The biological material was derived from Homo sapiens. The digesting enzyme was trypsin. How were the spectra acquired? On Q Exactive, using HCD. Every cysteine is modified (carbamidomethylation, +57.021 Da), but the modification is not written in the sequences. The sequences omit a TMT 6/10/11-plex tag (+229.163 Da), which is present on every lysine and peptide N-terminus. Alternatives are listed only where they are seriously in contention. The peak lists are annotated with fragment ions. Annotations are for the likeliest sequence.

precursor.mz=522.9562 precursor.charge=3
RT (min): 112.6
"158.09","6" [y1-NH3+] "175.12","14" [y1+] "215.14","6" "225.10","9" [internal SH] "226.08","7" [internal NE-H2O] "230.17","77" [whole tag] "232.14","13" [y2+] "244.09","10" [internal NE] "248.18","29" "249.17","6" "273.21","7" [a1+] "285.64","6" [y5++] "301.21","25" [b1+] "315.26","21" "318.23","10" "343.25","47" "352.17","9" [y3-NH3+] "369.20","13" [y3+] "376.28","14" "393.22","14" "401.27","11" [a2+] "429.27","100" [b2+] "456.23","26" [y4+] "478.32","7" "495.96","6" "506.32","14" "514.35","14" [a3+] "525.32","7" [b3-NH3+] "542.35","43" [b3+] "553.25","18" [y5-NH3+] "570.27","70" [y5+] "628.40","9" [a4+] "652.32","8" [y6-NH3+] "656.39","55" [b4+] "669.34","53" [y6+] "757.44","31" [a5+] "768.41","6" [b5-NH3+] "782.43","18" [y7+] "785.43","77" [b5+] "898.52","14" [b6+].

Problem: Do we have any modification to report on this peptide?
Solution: None to report.

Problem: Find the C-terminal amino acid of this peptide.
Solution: The residue is arginine (R).

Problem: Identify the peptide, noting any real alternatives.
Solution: AQLNELVNSHGR - firm, 99%

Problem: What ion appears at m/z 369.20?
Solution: The peak at m/z 369.20 is assigned to y3+, which represents the last 3 residues (HGR), charge 1+.

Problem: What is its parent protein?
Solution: Envoplakin (EVPL, Q92817), residues 1275 to 1286.

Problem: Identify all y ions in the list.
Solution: y1, y2, y3, y4, y5, y6 and y7.